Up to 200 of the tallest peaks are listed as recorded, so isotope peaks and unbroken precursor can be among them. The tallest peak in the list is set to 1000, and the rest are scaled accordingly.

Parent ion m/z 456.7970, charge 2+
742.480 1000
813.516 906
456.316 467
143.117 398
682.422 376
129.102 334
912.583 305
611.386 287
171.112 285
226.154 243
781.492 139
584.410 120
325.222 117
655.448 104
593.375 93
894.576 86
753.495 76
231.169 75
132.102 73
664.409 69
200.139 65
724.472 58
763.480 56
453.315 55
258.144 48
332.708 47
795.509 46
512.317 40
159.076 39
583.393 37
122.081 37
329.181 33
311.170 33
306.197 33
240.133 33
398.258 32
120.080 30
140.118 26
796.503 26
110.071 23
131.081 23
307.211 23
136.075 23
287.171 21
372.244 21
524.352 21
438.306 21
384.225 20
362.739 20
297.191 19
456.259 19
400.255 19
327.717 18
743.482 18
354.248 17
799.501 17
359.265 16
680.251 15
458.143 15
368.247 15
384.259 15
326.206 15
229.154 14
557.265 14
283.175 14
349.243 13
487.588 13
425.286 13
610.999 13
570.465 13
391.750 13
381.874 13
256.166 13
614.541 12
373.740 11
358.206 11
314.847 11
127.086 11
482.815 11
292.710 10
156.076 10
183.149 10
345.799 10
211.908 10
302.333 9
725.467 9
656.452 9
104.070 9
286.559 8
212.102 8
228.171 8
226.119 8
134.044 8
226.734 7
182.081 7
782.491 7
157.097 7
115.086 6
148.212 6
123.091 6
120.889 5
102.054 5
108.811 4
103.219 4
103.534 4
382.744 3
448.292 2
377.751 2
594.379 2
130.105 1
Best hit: VASAKPKVL
Estimated probability: 99%
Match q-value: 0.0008
Protein: Deoxynucleoside triphosphate triphosphohydrolase SAMHD1 (SAMHD1, Q9Y3Z3)
Position in protein: 480-488
Marked peaks: 131.081 -> int(AS-CO); 132.102 -> y1; 143.117 -> a2; 159.076 -> int(AS); 171.112 -> b2; 200.139 -> int(AK); 226.154 -> int(KP); 228.171 -> int(KV); 231.169 -> y2; 240.133 -> b3-H2O; 258.144 -> b3; 287.171 -> int(SAK); 292.710 -> y5^2+; 297.191 -> int(AKP); 311.170 -> b4-H2O; 325.222 -> int(PKV); 329.181 -> b4; 332.708 -> b7-H2O^2+; 354.248 -> int(KPK); 358.206 -> int(ASAK); 359.265 -> y3; 362.739 -> y7-H2O^2+; 384.225 -> int(SAKP); 398.258 -> y8-H2O^2+; 425.286 -> int(AKPK); 438.306 -> y4-H2O; 453.315 -> int(KPKV); 584.410 -> y5; 655.448 -> y6; 656.452 -> y6 isotope; 664.409 -> b7-H2O; 682.422 -> b7; 724.472 -> y7-H2O; 742.480 -> y7; 743.482 -> y7 isotope; 753.495 -> a8; 763.480 -> b8-H2O; 781.492 -> b8; 782.491 -> b8 isotope; 795.509 -> y8-H2O; 813.516 -> y8; 912.583 -> precursor

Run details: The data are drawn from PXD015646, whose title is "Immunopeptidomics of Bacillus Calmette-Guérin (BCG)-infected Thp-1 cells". The study looks for mycobacterial peptides presented by HLA molecules on THP-1 macrophages infected with BCG, to find new tuberculosis vaccine antigens. HLA class I (W6/32) peptides were eluted from infected cells under several conditions (live or heat-killed BCG, with or without IFN-gamma plus anti-IL10, harvested at 1 or 7 days). Each sample was split into two HPLC fraction pools. Conditions of this sample: organism: Homo sapiens infected with Mycobacterium bovis BCG; strain: THP-1; material: macrophage-like cells (PMA-differentiated); treatment: infection with BCG-GFP; extract: HLA class I-bound peptides (W6/32 immunoprecipitation); fraction: pooled odd HPLC fractions. Sample preparation did not include digestion with a protease. Instrument: Orbitrap Fusion Lumos.